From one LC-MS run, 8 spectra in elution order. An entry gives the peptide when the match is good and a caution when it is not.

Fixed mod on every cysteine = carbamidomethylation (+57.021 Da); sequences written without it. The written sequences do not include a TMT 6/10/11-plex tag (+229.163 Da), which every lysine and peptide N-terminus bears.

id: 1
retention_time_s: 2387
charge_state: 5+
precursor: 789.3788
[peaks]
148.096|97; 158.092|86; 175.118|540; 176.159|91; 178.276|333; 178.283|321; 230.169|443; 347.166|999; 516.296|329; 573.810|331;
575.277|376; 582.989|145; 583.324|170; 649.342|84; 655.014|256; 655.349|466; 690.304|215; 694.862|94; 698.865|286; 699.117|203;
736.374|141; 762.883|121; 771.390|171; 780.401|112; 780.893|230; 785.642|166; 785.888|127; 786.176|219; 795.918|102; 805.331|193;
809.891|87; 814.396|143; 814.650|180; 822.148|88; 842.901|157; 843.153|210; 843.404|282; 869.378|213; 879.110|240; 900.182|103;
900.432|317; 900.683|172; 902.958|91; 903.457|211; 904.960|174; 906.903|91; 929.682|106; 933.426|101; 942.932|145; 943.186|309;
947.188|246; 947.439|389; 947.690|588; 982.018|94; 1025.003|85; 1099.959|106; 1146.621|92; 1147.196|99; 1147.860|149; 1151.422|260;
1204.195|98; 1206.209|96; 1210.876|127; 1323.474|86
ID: SQKNDDQKDTDQDGKGDACDDDIDGDR
Est. probability: 90%
Calculated monoisotopic mass: 3941.8593 Da
Fragment annotation: 175.118 y1; 347.166 y3; 575.277 y5; 690.304 y6; 805.331 y7; 1151.422 y10; 1323.474 y12; 869.378 y14^2; 516.296 b5^2; 1146.621 b6; 573.810 b6^2; 582.989 b9^3; 982.018 b11^2; 655.014 b11^3; 158.092 y1-NH3; 230.169 cleaved tag; 583.324 b9^3+i; 655.349 b11^3+i

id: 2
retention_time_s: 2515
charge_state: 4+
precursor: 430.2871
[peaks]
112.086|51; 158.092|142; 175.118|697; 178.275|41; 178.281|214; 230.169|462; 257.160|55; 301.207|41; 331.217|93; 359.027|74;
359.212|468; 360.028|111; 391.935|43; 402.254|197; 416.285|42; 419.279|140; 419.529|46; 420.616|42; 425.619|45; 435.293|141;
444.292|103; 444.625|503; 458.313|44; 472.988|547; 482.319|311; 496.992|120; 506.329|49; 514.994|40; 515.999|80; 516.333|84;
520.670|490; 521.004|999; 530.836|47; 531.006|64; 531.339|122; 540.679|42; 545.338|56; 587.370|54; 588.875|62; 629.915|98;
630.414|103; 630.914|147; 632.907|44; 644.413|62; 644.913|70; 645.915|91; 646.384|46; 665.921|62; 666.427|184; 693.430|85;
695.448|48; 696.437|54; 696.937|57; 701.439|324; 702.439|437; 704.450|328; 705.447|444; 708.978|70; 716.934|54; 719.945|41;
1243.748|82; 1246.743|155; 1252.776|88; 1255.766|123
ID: AKGKTTGLVR
Est. probability: 98%
Calculated monoisotopic mass: 1717.1183 Da
Fragment annotation: 175.118 y1; 444.292 y4; 545.338 y5; 646.384 y6; 530.836 y8^2; 301.207 b1; 391.935 b5^3; 425.619 b6^3; 666.427 b7^2; 444.625 b7^3; 482.319 b8^3; 158.092 y1-NH3; 257.160 y2-NH3; 516.333 internal GKT; 112.086 imm(R-NH3); 230.169 cleaved tag

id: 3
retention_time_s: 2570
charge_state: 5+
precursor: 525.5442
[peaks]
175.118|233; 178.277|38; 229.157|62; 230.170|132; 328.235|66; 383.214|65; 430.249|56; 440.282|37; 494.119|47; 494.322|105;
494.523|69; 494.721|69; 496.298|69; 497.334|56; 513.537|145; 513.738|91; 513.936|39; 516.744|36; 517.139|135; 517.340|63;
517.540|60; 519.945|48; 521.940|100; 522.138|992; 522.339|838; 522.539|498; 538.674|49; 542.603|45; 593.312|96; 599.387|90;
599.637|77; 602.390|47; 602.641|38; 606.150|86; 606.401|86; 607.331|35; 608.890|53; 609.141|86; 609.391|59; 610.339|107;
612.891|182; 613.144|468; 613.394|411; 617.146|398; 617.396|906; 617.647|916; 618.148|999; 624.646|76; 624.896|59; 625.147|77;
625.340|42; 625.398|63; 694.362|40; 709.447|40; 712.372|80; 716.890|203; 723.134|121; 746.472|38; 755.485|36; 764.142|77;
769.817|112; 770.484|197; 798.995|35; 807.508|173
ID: none found

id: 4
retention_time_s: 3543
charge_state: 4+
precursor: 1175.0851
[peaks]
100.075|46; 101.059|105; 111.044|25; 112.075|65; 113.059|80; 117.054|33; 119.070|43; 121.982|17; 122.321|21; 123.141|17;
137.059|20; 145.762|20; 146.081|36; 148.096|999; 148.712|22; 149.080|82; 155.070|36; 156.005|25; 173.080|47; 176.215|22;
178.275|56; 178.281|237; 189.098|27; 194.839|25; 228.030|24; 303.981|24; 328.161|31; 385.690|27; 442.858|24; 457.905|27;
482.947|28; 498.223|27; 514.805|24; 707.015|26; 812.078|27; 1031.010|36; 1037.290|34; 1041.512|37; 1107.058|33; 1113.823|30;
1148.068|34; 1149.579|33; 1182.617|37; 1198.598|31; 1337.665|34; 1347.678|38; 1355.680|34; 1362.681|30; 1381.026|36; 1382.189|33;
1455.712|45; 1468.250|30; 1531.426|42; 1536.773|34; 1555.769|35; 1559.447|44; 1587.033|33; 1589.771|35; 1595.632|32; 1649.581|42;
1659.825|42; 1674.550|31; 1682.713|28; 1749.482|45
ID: unassigned

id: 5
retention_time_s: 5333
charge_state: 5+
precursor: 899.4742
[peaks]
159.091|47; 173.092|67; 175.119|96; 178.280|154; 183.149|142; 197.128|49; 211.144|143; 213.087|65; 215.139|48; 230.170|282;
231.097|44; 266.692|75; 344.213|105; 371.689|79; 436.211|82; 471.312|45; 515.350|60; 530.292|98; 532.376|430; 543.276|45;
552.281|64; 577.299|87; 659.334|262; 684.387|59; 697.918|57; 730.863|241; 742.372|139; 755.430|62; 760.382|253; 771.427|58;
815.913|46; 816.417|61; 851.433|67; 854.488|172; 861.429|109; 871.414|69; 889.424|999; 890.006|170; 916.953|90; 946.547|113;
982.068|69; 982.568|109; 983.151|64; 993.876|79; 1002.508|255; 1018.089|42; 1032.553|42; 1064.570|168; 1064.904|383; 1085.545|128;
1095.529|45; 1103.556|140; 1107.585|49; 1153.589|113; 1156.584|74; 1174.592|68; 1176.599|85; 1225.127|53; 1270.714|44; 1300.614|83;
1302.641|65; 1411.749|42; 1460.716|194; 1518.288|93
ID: NWETEITAQPDGGKAENCAALAGAANGKWFDKR
Est. probability: 99%
Calculated monoisotopic mass: 4492.3369 Da
Fragment annotation: 175.119 y1; 532.376 y2; 266.692 y2^2; 697.918 y7^2; 854.488 y11^2; 890.006 y12^2; 946.547 y13^2; 982.068 y14^2; 993.876 y22^3; 1064.570 y24^3; 344.213 b1; 530.292 b2; 659.334 b3; 760.382 b4; 889.424 b5; 1002.508 b6; 1103.556 b7; 1174.592 b8; 1302.641 b9; 515.350 y2-NH3; 742.372 b4-H2O; 871.414 b5-H2O; 1085.545 b7-H2O; 1156.584 b8-H2O; 861.429 a5; 173.092 internal TA; 197.128 internal IT-H2O; 213.087 internal PD; 215.139 internal IT; 231.097 internal ET; 684.387 internal PDGGK; 159.091 imm(W); 230.170 cleaved tag; 982.568 y14^2+i; 1064.904 y24^3+i

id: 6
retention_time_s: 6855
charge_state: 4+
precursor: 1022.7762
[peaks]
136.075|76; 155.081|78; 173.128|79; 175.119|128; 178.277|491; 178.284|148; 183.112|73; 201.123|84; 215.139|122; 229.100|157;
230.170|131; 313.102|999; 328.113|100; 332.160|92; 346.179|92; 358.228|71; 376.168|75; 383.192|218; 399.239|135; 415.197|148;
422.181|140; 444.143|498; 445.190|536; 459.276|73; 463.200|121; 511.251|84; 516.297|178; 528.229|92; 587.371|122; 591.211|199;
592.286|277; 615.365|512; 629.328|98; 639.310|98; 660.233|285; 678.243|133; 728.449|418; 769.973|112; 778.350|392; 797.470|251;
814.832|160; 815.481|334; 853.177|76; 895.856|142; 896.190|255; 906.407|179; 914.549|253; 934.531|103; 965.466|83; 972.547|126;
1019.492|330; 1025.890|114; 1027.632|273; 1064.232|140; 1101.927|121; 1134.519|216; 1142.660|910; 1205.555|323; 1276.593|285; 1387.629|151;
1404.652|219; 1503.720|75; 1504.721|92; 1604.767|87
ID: QTGVISVLDPGLDQQSAPAYTLTVQAADLQGEGLSCR
Est. probability: 99%
Calculated monoisotopic mass: 4087.0735 Da
Fragment annotation: 175.119 y1; 422.181 y3; 592.286 y5; 778.350 y7; 906.407 y8; 1019.492 y9; 1134.519 y10; 1205.555 y11; 1276.593 y12; 1404.652 y13; 1503.720 y14; 1604.767 y15; 358.228 b1; 459.276 b2; 516.297 b3; 615.365 b4; 728.449 b5; 815.481 b6; 914.549 b7; 1027.632 b8; 1142.660 b9; 445.190 y8-NH3^2; 1387.629 y13-NH3; 797.470 b6-H2O; 587.371 a4; 155.081 internal PG; 173.128 internal IS-CO; 183.112 internal IS-H2O; 201.123 internal IS; 215.139 internal TL; 332.160 internal PAY; 383.192 internal LDPG; 511.251 internal PGLDQ; 639.310 internal PGLDQQ; 136.075 imm(Y); 230.170 cleaved tag; 1504.721 y14+i

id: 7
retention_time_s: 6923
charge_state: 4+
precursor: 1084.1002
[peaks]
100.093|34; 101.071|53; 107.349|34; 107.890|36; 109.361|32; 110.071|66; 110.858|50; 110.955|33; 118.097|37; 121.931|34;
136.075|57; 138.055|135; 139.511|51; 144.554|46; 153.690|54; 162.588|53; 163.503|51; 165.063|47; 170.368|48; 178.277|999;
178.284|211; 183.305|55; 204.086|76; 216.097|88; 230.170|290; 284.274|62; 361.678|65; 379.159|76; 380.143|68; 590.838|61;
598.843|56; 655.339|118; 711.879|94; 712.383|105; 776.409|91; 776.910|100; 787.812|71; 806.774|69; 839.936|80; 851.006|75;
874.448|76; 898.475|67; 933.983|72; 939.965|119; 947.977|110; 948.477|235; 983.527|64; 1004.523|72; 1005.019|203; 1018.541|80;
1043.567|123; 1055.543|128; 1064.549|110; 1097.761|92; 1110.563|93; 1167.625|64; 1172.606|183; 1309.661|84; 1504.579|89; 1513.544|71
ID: unknown

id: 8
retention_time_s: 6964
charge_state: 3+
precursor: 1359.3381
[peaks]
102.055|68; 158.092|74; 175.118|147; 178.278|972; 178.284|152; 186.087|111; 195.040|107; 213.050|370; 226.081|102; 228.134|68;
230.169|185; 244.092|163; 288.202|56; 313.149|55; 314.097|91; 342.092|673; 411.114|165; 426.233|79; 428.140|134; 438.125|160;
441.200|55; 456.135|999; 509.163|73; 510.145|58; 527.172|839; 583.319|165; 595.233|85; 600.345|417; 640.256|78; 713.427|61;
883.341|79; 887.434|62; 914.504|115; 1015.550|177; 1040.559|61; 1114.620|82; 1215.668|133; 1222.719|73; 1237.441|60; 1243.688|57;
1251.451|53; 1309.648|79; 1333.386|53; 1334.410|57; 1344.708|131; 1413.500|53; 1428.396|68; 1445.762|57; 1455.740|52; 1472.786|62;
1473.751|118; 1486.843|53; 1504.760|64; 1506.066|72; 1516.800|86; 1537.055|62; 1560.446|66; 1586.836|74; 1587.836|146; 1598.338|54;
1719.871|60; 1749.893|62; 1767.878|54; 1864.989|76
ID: unassigned

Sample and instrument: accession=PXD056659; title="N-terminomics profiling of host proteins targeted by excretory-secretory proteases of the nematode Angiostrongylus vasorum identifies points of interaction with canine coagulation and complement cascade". Species listed for the study: Canis lupus familiaris and Angiostrongylus vasorum. Conditions of this sample: material: plasma (citrate); health: healthy; tmt channels: Angiostrongylus vasorum ESP-treated and PBS control, 5 dogs each; extract: post-polymer N-terminal peptides (TAILS). The protease here was trypsin. Fragmentation was carried out by HCD, with Orbitrap Fusion Lumos as the instrument.